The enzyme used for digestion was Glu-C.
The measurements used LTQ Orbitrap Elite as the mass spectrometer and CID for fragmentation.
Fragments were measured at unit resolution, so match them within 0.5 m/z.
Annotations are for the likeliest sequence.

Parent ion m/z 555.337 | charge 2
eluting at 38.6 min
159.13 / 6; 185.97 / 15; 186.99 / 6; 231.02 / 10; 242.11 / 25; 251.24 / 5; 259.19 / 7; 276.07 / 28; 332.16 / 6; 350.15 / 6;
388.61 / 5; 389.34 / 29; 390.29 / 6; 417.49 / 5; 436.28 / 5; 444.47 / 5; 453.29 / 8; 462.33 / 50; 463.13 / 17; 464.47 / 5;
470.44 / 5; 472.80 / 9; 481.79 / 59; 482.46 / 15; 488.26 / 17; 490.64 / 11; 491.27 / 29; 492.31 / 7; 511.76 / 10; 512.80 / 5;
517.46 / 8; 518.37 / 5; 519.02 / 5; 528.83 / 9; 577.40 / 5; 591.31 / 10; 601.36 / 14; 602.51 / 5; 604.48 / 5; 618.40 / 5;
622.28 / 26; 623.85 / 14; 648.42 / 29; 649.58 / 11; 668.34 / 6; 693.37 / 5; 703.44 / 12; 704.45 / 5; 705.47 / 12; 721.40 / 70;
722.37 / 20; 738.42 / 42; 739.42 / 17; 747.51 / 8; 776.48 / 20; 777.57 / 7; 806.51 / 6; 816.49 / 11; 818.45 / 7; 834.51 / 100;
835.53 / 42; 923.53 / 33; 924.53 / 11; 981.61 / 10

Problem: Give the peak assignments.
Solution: a2 at 159.13, y2-NH3 at 259.19, y2 at 276.07, y3 at 389.34, y3 isotope at 390.29, y8++ at 462.33, b9++ at 481.79, y4 at 488.26, b5-H2O at 491.27, y9++ at 511.76, y5 at 601.36, y5 isotope at 602.51, b6 at 622.28, a7 at 693.37, b7-H2O at 703.44, b7 at 721.40, b7 isotope at 722.37, y6 at 738.42, y6 isotope at 739.42, a8 at 806.51, b8-H2O at 816.49, b8 at 834.51, b8 isotope at 835.53, y8 at 923.53, y8 isotope at 924.53

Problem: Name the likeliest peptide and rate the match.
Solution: {"SVGKHLVLKE": 0.99}

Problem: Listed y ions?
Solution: y2, y3, y4, y5, y6, y8 and y9.

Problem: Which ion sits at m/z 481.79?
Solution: At m/z 481.79 the ion is b9++, which denotes the first 9 residues (SVGKHLVLK), charge 2+.

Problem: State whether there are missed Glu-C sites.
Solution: None.